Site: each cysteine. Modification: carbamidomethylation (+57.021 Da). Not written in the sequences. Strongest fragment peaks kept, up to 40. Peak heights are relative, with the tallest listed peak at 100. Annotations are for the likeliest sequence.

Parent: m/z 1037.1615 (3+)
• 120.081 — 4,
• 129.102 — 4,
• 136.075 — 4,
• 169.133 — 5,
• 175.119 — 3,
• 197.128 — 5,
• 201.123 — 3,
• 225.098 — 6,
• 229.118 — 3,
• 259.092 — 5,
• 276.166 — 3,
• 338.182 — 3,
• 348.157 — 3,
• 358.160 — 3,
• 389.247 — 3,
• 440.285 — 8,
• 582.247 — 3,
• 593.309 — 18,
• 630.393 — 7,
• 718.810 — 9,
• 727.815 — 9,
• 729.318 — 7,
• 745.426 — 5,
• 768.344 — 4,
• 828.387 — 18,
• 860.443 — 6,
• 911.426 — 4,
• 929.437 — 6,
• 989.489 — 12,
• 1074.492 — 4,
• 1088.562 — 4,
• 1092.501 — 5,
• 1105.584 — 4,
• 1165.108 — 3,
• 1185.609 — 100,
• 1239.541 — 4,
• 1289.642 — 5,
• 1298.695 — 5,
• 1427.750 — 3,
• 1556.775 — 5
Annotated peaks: y10 = 1185.609, y10²⁺ = 593.309, b7 = 828.387, y8 = 989.489, b12-H2O²⁺ = 718.810, b12²⁺ = 727.815, b6 = 729.318, y5 = 630.393, b8 = 929.437, y7 = 860.443, b2 = 225.098, y6 = 745.426, y13 = 1556.775, y11 = 1298.695, PV-CO internal = 169.133, EE internal = 259.092, PV internal = 197.128, b9 = 1092.501, Y immonium = 136.075, y9 = 1088.562, b10 = 1239.541, b9-H2O = 1074.492, b8-H2O = 911.426, b13-H2O²⁺ = 768.344, F immonium = 120.081, b5 = 582.247, y3 = 389.247, y12 = 1427.750, y1 = 175.119, IED internal = 358.160, y2 = 276.166, VE internal = 229.118, b3 = 338.182, VT internal = 201.123
Matches: {"SHIEDFVTYM[Oxidation]NTVEEIPVEDDQIITR": "99%"}
Modified residues: oxidation on M10
Residues whose order the peaks leave open: S1-H2, E4-D5, N11-T12, Q22-I23

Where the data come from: Enzyme: trypsin. The fragments were produced by HCD.